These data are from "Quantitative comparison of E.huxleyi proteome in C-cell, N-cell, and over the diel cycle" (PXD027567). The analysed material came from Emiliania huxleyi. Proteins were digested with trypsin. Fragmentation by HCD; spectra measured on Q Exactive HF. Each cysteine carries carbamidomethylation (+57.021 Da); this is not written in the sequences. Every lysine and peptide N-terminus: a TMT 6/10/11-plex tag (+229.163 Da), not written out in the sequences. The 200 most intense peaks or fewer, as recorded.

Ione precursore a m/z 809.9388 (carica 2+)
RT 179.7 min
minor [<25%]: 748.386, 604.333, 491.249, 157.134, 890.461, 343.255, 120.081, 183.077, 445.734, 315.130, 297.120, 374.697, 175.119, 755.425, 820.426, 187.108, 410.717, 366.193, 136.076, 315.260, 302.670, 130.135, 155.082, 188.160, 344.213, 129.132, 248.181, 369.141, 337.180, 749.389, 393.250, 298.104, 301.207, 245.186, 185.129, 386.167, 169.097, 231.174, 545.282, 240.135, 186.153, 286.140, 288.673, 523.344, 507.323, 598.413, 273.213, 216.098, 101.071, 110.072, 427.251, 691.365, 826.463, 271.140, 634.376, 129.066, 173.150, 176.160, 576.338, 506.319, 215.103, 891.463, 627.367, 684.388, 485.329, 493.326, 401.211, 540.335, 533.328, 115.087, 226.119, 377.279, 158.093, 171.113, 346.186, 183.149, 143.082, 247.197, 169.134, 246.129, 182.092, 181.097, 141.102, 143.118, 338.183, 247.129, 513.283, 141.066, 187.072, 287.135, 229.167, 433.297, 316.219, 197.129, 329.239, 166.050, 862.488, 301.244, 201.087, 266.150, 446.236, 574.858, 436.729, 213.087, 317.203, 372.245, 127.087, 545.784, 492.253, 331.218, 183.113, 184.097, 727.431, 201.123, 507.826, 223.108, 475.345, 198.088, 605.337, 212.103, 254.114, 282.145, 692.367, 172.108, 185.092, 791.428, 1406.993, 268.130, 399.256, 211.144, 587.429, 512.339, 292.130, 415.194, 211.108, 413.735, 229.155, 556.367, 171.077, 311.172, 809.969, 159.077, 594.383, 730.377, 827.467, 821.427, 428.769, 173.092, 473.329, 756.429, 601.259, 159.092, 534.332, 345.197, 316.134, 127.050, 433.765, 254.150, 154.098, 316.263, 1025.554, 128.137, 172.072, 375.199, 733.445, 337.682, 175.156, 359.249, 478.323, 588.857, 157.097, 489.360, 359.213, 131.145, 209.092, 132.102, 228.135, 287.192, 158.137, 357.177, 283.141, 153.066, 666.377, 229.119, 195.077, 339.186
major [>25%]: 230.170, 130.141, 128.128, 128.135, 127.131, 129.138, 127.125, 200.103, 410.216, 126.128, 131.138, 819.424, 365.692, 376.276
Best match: NM[Oxidation]ISGAAQADVALL
Reliability: 0.99
Mods: oxidation on M2 | Elemental formula: C66[13C]4H120N17[15N]O23S | Bond coverage: 9 of 13 | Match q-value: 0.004 | Measured neutral mass: 1617.863 Da | Cleavage: one end was not made by the enzyme | Order not fixed by the main ion series: Q8-A12
Peak assignments: Q immonium 101.071, tag reporter 126.128, tag reporter 127.125, tag reporter 127.131, tag reporter 128.128, tag reporter 128.135, tag reporter 128.137, tag reporter 129.132, tag reporter 129.138, tag reporter 130.135, tag reporter 130.141, tag reporter 131.138, tag reporter 131.145, y1 132.102, whole tag 230.170, whole tag M+1 231.174, y2 245.186, b1 344.213, b2-CH4SO 427.251, b2 491.249, b2 M+1 492.253, b3-CH4SO 540.335, a3 576.338, b3 604.333, b3 M+1 605.337, b4-CH4SO 627.367, b5-CH4SO 684.388, b4 691.365, b4 M+1 692.367, b5-H2O 730.377, b5 748.386, b5 M+1 749.389, b6-CH4SO 755.425, b6-CH4SO M+1 756.429, a6 791.428, b6 819.424, b6 M+1 820.426, b6 M+2 821.427, b7-CH4SO 826.463, b7-CH4SO M+1 827.467, b7 890.461, b7 M+1 891.463, b9-CH4SO 1025.554